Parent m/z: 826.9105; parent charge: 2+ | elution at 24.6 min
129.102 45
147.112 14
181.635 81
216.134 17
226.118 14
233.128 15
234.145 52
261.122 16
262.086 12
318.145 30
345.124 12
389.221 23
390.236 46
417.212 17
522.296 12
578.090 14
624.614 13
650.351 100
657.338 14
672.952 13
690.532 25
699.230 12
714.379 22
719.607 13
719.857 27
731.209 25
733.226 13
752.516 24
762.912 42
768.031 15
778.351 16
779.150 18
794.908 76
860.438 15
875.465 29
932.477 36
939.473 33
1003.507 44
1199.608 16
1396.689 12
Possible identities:
- KM[Oxidation]NM[Oxidation]LAGPQPYGVSK | very strong, 99%
Chemical formula: C71H117N19O22S2 | Mass error: +0.1 ppm | Bonds covered: 7 of 14 | Protein match: 182 kDa tankyrase-1-binding protein (Tnks1bp1, P58871) | Position in protein: 80-94 | Taxon: Mus musculus
Peaks accounted for: 129.102 y1-H2O+ | 147.112 y1+ | 216.134 y2-H2O+ | 226.118 int(AGP) | 234.145 y2+ | 318.145 int(PYG) | 390.236 y4+ | 417.212 int(PYGV) | 650.351 y6+ | 657.338 b6-CH4SO+ | 778.351 b7+ | 794.908 prec-CH4SO++ | 875.465 y8+ | 932.477 y9+ | 939.473 b9-CH4SO+ | 1003.507 y10+

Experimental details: Species sampled: Mus musculus. Experimental condition: material: keratinocytes; genotype: Cre-inducible TurboID-MAP3K1 transgenic. Protease used: trypsin. Mass spectrometer: Orbitrap Eclipse. Fragmentation method: HCD.